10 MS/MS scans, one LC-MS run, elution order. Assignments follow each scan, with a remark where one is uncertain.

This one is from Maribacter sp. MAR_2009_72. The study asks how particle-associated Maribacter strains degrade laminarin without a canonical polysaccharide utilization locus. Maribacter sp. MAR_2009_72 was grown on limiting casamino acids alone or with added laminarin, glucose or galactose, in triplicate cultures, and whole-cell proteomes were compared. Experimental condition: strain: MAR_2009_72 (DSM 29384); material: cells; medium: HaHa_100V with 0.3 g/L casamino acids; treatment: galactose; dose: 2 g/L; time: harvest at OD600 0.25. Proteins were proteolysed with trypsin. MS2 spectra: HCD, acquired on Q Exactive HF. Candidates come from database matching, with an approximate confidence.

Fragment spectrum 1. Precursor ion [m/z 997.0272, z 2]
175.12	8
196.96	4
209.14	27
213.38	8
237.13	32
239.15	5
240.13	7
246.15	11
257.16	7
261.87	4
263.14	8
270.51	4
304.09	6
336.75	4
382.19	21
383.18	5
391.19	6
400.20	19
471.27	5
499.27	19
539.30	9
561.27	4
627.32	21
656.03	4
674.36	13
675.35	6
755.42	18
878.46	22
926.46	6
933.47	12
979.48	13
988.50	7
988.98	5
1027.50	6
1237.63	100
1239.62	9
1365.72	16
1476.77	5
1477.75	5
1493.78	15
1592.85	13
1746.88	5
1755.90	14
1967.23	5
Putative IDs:
1. HVYVQKPLTHDIWEAR selected as M+1 (confidence 0.99)
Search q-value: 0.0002
Measured neutral mass: 1992.040 Da (M+1 peak)
Fragment annotation: 175.12 y1; 209.14 a2; 237.13 b2; 246.15 y2; 257.16 int(QK); 263.14 int(VY); 382.19 b3-H2O; 391.19 int(YVQ); 400.20 b3; 499.27 b4; 561.27 y4; 627.32 b5; 674.36 y5; 755.42 b6; 878.46 y14 2+; 926.46 y7; 1027.50 y8; 1237.63 y10; 1365.72 y11; 1476.77 y12-NH3; 1493.78 y12; 1592.85 y13; 1746.88 b14; 1755.90 y14

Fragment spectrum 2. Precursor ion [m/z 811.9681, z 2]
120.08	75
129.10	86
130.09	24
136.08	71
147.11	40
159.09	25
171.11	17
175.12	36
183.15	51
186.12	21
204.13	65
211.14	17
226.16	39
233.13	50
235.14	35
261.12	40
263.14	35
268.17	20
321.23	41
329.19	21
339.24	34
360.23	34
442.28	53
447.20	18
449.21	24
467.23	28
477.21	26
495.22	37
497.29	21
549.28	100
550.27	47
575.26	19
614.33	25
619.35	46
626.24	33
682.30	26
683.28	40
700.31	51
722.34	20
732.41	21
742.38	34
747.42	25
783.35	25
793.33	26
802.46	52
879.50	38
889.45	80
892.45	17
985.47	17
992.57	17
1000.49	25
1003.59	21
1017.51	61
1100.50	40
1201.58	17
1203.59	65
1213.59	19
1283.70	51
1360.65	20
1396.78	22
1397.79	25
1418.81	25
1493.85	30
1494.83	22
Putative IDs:
1. KPIGSFLFLGTTGVGK selected as M+1 (confidence 0.99)
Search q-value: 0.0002
Measured neutral mass: 1621.922 Da (M+1 peak)
Fragment annotation: 120.08 imm(F); 129.10 y1-H2O; 130.09 y1-NH3; 147.11 y1; 186.12 y2-H2O; 204.13 y2; 226.16 b2; 268.17 int(PIG); 321.23 b3-H2O; 339.24 b3; 360.23 y4; 619.35 y7; 747.42 y15 2+; 802.46 p-H2O 2+; 879.50 y9; 992.57 y10; 1003.59 b9; 1283.70 y13; 1396.78 y14; 1397.79 y14 isotope; 1418.81 b14; 1493.85 y15

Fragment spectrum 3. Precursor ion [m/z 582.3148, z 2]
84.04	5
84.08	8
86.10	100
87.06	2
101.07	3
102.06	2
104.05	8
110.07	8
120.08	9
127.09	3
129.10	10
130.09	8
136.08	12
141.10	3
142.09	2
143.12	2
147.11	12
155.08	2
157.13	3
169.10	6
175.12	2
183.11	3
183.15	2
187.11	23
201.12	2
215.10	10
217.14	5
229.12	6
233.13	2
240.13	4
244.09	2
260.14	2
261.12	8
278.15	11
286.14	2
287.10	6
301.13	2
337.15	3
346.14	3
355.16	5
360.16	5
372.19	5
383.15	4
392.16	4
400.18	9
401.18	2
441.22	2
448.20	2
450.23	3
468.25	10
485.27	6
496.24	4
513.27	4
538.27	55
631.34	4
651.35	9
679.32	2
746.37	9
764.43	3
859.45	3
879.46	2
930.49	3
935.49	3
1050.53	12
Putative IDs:
1. IN(+0.98)GNLIPYMK (confidence 0.90)
Precursor mass error: +8.1 ppm
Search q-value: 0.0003
Measured neutral mass: 1162.615 Da
Fragment annotation: 84.08 imm(K-NH3); 86.10 imm(L/I); 87.06 imm(N); 104.05 imm(M); 129.10 y1-H2O; 130.09 y1-NH3; 136.08 imm(Y); 147.11 y1; 201.12 a2; 229.12 b2; 260.14 y2-H2O; 261.12 y2-NH3; 278.15 y2; 286.14 b3; 287.10 int(N(+0.98)GN); 383.15 b4-NH3; 392.16 int(PYM); 400.18 b4; 441.22 y3; 485.27 a5; 496.24 b5-NH3; 513.27 b5; 538.27 y4; 651.35 y5; 764.43 y6; 935.49 y8; 1050.53 y9

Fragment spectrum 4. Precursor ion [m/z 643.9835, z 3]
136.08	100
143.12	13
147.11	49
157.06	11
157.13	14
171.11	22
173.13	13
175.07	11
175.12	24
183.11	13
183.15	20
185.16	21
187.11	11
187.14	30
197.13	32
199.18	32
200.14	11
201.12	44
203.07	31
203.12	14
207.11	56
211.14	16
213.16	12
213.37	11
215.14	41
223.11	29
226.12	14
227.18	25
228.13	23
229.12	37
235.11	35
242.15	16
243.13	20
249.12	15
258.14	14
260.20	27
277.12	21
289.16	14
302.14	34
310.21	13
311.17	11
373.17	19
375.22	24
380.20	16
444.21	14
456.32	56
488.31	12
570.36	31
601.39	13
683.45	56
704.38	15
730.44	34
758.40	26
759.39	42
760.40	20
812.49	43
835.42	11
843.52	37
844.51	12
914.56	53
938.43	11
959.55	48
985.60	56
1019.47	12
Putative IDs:
1. AYVESDSSMFEINPVLK selected as M+1 (confidence 0.99)
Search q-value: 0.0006
Source protein: Succinate--CoA ligase [ADP-forming] subunit beta (sucC, A0A1H4PDT6)
Residues: 196-212
Measured neutral mass: 1928.929 Da (M+1 peak)
Fragment annotation: 136.08 imm(Y); 147.11 y1; 207.11 a2; 235.11 b2; 260.20 y2; 310.21 int(PVL); 311.17 int(NPV); 456.32 y4; 570.36 y5; 683.45 y6; 812.49 y7; 959.55 y8

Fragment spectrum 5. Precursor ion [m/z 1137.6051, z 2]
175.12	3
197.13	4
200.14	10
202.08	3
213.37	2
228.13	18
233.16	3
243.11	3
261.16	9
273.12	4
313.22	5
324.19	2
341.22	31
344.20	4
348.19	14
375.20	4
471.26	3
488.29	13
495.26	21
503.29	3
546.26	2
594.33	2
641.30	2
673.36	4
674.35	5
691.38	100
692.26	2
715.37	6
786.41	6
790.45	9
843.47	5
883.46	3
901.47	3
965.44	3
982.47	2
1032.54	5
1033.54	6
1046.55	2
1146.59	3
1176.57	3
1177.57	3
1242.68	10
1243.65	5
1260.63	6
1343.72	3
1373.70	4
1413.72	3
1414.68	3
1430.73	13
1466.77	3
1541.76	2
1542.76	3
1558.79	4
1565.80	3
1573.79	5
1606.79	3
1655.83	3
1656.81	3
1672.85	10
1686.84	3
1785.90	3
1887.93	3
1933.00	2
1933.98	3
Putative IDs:
1. NLLFINQGLNNNQVPVFSNK selected as M+1 (confidence 0.99)
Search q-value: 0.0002
Measured neutral mass: 2273.196 Da (M+1 peak)
Fragment annotation: 197.13 int(VP); 200.14 a2; 202.08 int(SN); 228.13 b2; 243.11 int(NQ); 261.16 y2; 313.22 a3; 324.19 b3-NH3; 341.22 b3; 344.20 int(PVF); 348.19 y3; 375.20 int(FIN); 471.26 b4-NH3; 488.29 b4; 495.26 y4; 594.33 y5; 673.36 y6-H2O; 674.35 y6-NH3; 691.38 y6; 790.45 y7; 843.47 b7; 883.46 b8-NH3; 901.47 y8-NH3; 1032.54 y9; 1033.54 y9 isotope; 1146.59 y10; 1260.63 y11; 1373.70 y12; 1413.72 y13-NH3; 1430.73 y13; 1541.76 y14-NH3; 1542.76 y14-NH3 isotope; 1558.79 y14; 1565.80 b14-NH3; 1655.83 y15-NH3; 1672.85 y15; 1785.90 y16; 1933.00 y17

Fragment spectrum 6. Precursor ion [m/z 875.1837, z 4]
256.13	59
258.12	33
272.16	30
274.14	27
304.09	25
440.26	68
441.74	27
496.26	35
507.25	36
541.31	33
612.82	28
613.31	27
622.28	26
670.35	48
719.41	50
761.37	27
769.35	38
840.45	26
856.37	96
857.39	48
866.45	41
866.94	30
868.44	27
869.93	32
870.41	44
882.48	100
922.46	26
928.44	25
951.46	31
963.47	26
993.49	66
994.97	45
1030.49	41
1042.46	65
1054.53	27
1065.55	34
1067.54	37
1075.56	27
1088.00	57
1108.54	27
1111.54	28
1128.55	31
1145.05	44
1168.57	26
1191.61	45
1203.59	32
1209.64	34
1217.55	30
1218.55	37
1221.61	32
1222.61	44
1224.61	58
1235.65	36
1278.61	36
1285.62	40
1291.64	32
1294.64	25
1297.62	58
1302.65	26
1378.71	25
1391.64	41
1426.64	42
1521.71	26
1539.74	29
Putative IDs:
1. TTAVTLKPYFSIDASYAQLEGEGDKSLDYWK selected as M+1 (confidence 0.90)
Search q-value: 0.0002
Measured neutral mass: 3496.706 Da (M+1 peak)
Fragment annotation: 256.13 b3-H2O; 274.14 b3; 496.26 y3; 761.37 y13-H2O 2+; 869.93 y15 2+; 922.46 y7-NH3; 951.46 y16 2+; 994.97 y17 2+; 1030.49 y18 2+; 1054.53 y8; 1088.00 y19 2+; 1111.54 y9; 1209.64 b11; 1297.62 y11; 1391.64 y24 2+; 1426.64 y12; 1521.71 y13-H2O; 1539.74 y13

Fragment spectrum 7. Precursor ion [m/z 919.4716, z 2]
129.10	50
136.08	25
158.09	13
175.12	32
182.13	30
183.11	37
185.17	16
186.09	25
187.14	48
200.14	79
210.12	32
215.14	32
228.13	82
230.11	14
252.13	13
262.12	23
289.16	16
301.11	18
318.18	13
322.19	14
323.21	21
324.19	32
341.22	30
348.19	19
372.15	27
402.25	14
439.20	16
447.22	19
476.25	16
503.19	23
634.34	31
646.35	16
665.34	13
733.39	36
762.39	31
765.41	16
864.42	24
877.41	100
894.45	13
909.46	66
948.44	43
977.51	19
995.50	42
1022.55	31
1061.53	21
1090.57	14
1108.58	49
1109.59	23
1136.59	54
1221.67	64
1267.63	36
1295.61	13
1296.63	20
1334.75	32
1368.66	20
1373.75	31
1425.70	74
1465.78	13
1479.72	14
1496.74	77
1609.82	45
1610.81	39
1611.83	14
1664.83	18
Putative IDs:
1. QVIAGTMNLFQTMINR selected as M+1 (confidence 0.99)
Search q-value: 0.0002
Measured neutral mass: 1836.929 Da (M+1 peak)
Fragment annotation: 158.09 y1-NH3; 175.12 y1; 200.14 a2; 210.12 b2-H2O; 228.13 b2; 230.11 int(QT); 289.16 y2; 323.21 b3-H2O; 324.19 b3-NH3; 341.22 b3; 402.25 y3; 634.34 y5; 762.39 y6; 909.46 y7; 1022.55 y8; 1136.59 y9; 1267.63 y10; 1425.70 y12; 1479.72 y13-NH3; 1496.74 y13; 1609.82 y14

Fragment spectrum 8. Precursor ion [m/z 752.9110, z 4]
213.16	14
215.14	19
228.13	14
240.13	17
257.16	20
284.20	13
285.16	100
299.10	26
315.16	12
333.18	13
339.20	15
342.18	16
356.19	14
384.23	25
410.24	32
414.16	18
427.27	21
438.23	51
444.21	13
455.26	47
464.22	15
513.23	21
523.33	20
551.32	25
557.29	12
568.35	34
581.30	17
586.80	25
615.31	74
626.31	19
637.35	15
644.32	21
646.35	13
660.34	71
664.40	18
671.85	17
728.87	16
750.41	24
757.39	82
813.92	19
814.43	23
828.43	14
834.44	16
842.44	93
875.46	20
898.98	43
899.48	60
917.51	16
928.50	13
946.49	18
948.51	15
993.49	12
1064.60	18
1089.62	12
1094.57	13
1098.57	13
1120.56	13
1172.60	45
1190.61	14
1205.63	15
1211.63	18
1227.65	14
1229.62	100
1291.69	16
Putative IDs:
1. GNLVAIISN(+0.98)GTAVLGLGNIGPEASKPVMEGK selected as M+1 (confidence 0.85)
Measured neutral mass: 3007.615 Da (M+1 peak)
Fragment annotation: 213.16 int(LV); 228.13 int(NL); 257.16 a3; 284.20 int(LVA); 285.16 b3; 315.16 y3-H2O; 333.18 y3; 342.18 int(GLGN); 384.23 b4; 427.27 a5; 438.23 y8 2+; 455.26 b5; 464.22 y4; 551.32 b6-NH3; 568.35 b6; 586.80 y11 2+; 615.31 y12 2+; 660.34 y6; 664.40 b7-NH3; 671.85 y13 2+; 728.87 y14 2+; 757.39 y15 2+; 813.92 y16 2+; 814.43 y16 2+ isotope; 842.44 y17 2+; 875.46 y8; 898.98 y18 2+; 899.48 y18 2+ isotope; 928.50 y9-H2O; 946.49 y9; 948.51 y19 2+; 1094.57 b12-H2O; 1120.56 y23 2+; 1172.60 y11; 1211.63 y12-H2O; 1229.62 y12

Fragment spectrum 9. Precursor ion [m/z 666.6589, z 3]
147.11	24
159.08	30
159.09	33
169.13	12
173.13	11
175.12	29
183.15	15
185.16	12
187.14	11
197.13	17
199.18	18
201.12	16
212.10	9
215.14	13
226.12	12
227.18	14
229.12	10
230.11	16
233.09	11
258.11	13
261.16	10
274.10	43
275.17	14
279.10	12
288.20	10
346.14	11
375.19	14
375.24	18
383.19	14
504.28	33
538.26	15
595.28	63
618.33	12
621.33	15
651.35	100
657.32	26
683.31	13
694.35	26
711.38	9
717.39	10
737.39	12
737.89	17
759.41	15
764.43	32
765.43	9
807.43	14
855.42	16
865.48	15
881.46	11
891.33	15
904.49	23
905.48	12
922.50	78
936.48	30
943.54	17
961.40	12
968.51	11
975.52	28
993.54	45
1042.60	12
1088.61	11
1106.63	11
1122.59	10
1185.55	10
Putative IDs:
1. SADMTQEQLAGTLFESLR selected as M+1 (confidence 0.95)
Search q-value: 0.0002
Measured neutral mass: 1996.955 Da (M+1 peak)
Fragment annotation: 159.08 b2; 173.13 int(SL-CO); 175.12 y1; 187.14 int(TL-CO); 197.13 int(TL-H2O); 201.12 int(SL); 212.10 int(TQ-H2O); 215.14 int(TL); 230.11 int(TQ); 233.09 int(MT); 258.11 int(QE); 274.10 b3; 288.20 y2; 375.24 y3; 504.28 y4; 651.35 y5; 737.39 y13-H2O 2+; 737.89 y13-H2O 2+ isotope; 764.43 y6; 865.48 y7; 904.49 y8-H2O; 905.48 y8-NH3; 922.50 y8; 975.52 y9-H2O; 993.54 y9; 1088.61 y10-H2O; 1106.63 y10

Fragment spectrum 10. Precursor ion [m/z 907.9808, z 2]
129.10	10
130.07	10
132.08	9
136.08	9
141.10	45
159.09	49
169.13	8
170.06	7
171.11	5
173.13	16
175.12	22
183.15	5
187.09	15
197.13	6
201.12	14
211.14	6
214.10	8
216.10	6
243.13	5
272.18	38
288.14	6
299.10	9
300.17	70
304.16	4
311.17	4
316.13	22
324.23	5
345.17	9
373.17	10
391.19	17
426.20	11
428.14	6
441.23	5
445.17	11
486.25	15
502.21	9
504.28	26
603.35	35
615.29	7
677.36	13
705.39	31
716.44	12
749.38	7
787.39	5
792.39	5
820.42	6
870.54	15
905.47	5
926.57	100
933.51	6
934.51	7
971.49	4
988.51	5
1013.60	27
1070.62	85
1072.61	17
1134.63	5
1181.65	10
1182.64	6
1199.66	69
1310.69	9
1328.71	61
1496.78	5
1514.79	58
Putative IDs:
1. IWWEEGSPLIVISER selected as M+1 (confidence 0.70)
2. IWWEEGSPLIVLSER selected as M+1 (confidence 0.30)
Mass alone cannot separate the I and L versions.
Measured neutral mass: 1813.947 Da (M+1 peak)
Fragment annotation (first sequence): 159.09 imm(W); 173.13 int(IS-CO); 175.12 y1; 183.15 int(PL-CO); 201.12 int(IS); 211.14 int(PL); 272.18 a2; 288.14 int(WE-CO); 300.17 b2; 304.16 y2; 316.13 int(WE); 324.23 int(PLI); 345.17 int(WW-CO); 373.17 int(WW); 391.19 y3; 445.17 int(WEE); 486.25 b3; 502.21 int(WWE); 504.28 y4; 603.35 y5; 615.29 b4; 749.38 y13-NH3 2+; 926.57 y8; 1013.60 y9; 1070.62 y10; 1181.65 y11-H2O; 1182.64 y11-NH3; 1199.66 y11; 1328.71 y12; 1496.78 y13-H2O; 1514.79 y13